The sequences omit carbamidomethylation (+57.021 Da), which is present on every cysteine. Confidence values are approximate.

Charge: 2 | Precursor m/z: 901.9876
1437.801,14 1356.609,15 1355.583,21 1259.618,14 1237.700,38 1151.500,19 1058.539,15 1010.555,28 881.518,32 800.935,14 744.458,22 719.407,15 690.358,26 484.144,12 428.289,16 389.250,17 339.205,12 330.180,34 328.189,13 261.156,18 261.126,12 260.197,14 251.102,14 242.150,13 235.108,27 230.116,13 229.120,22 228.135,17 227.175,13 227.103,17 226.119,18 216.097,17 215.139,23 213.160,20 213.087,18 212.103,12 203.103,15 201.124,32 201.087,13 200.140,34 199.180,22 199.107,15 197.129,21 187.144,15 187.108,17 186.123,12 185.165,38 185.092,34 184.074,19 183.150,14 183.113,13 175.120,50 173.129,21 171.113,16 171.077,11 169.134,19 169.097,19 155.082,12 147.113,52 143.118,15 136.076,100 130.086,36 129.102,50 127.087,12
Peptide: TTYSLNLEHELITLR
How sure: 0.99
Close rivals: none found
Modifications: none; Calculated monoisotopic mass: 1801.9574 Da; Mass error: +1.8 ppm; Matched intensity: 27%; Bond coverage: 8 of 14; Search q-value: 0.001; Protein match: Allophagy receptor allo-1 (allo-1, Q9U389); Precursor neutral mass: 1801.961 Da; Order taken from the database: S4-L5, N6-L7, E10-I12, T13-L14
Peaks accounted for: 136.076 (Imm-Y), 175.120 (y1), 1237.700 (y10), 185.092 (b2-18), 881.518 (y7), 1010.555 (y8), 744.458 (y6), 389.250 (y3), 203.103 (b2), 719.407 (y12^2+), 1437.801 (y12), 800.935 (y13^2+)

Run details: Organisms in this study: Caenorhabditis elegans and Homo sapiens. Digested with trypsin. The spectra come from Q Exactive HF, and fragmentation was by HCD.